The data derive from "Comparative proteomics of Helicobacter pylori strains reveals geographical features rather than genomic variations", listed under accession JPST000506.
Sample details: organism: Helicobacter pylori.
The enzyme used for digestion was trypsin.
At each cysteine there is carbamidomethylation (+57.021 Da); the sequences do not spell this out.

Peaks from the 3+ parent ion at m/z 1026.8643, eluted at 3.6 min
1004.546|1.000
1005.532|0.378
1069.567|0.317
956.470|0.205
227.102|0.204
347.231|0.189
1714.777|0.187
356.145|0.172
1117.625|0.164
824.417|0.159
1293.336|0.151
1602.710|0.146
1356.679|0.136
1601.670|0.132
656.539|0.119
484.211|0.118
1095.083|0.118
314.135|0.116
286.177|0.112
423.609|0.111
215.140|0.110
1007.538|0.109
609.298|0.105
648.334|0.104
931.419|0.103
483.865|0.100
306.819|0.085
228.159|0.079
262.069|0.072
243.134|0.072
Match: not identified
Observed mass: 3077.571 Da